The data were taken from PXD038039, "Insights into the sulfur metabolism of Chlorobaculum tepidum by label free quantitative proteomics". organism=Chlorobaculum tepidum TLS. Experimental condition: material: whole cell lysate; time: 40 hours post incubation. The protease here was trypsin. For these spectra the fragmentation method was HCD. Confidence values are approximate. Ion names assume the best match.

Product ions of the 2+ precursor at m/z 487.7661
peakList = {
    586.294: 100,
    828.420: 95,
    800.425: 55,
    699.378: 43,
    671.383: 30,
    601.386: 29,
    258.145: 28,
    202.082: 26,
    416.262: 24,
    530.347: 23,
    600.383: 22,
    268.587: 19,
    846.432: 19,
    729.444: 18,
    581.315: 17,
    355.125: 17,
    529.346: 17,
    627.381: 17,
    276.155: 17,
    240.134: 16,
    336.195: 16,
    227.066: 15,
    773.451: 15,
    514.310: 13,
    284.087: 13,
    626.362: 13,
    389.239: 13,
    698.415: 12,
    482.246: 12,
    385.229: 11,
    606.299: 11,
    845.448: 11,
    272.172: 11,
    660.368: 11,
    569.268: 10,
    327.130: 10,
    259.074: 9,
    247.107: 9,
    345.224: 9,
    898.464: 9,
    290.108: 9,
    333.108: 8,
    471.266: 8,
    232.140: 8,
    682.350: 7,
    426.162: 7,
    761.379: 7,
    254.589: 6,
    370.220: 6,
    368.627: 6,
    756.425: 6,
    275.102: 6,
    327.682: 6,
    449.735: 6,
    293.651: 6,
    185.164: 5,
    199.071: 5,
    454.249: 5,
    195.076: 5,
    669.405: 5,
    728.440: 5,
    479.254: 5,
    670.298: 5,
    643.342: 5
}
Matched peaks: 276.155: y2, 389.239: y3, 660.368: y5, 773.451: y6, 202.082: b2, 471.266: b4, 586.294: b5, 293.651: b5²⁺, 699.378: b6, 828.420: b7, 258.145: y2-H2O, 643.342: y5-NH3, 756.425: y6-NH3, 569.268: b5-NH3, 682.350: b6-NH3, 671.383: a6, 800.425: a7, 479.254: parent-NH3²⁺
Leading candidate: SNIRDIEK
Posterior probability: 99%
Mods: none
Chemical formula: C40H71N13O15
Calculated monoisotopic mass: 973.5193 Da
Explained intensity: 47%
Protein: Sialic acid synthase (CT0825, Q8KE65)
Protein positions: 250-257
Organism: Chlorobaculum tepidum
Residues the ladder does not order: S1-N2